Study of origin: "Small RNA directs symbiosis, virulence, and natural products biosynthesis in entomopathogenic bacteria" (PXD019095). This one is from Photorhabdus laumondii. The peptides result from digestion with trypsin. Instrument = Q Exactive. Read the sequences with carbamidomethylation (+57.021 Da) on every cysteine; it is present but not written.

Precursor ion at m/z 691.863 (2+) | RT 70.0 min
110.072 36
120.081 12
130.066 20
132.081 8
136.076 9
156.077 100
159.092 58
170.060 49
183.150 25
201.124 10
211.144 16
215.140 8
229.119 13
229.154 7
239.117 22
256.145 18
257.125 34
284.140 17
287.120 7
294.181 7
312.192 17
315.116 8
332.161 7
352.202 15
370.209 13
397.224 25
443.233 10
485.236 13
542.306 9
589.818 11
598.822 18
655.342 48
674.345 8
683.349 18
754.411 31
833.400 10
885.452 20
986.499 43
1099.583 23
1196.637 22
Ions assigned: 110.072 imm. H | 156.077 y_1 | 159.092 imm. W | 183.150 int PL-CO | 201.124 int LD-CO | 211.144 int PL | 215.140 int LT | 229.119 int LD | 239.117 y_2-H2O | 256.145 a_2 | 257.125 y_2 | 284.140 b_2 | 294.181 int PLT-H2O | 312.192 int PLT | 332.161 int TMV | 352.202 y_3-H2O | 370.209 y_3 | 397.224 b_3 | 443.233 y_8++ | 485.236 y_4 | 542.306 int PLTMV | 589.818 y_11-H2O++ | 598.822 y_11++ | 655.342 y_6 | 683.349 parent-NH3++ | 754.411 y_7 | 885.452 y_8 | 986.499 y_9 | 1099.583 y_10 | 1196.637 y_11
Potential peptides:
* WPLTMVGLDLTH (99%)
Molecular formula: C64H99N15O17S
Bond coverage: 10 of 11
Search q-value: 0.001
Termini: one end was not made by the enzyme
Residues the ladder does not order: G7-L8